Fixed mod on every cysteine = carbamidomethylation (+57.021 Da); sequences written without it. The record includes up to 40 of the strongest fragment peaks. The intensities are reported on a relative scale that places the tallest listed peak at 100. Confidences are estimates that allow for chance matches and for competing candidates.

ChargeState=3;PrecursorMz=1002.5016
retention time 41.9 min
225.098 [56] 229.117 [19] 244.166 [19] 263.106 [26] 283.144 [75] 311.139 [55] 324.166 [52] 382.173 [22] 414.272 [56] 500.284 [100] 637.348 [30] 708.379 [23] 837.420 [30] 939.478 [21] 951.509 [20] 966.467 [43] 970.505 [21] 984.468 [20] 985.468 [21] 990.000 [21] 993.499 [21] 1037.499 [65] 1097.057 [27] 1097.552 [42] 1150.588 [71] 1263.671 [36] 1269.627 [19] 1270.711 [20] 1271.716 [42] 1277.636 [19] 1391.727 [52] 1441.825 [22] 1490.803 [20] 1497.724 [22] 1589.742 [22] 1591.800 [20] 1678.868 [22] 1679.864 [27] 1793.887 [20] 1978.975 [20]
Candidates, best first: {"YFASSGTVTINADSTVQILAEEAHPIDR": 0.99}
Mods: none | Chemical formula: C131H205N35O46 | Theoretical neutral mass: 3004.4778 Da | Intensity explained: 61% | Bonds covered: 16 of 27
Peak identities:
500.284  y4
637.348  y5 +H
708.379  y6 +A
837.420  y7 +E
966.467  y8 +E
1037.499  y9 +A
1150.588  y10 +L
1263.671  y11 +I
1391.727  y12 +Q
1490.803  y13 +V
1678.868  y15 +ST
1793.887  y16 +D
1978.975  y18 +NA
990.000  y18++
1097.057  y20++ +TI
311.139  b2 +YF
382.173  b3 +A
283.144  a2
229.117  internal-ID
1097.552  y20++ isotope
1679.864  y15 isotope

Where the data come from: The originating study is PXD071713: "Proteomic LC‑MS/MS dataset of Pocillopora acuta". This one is from Pocillopora acuta. Experimental condition: material: whole larvae (pool of 10); time: planula larva. Proteins were proteolysed with trypsin. The measurements used Q Exactive HF as the mass spectrometer and HCD for fragmentation.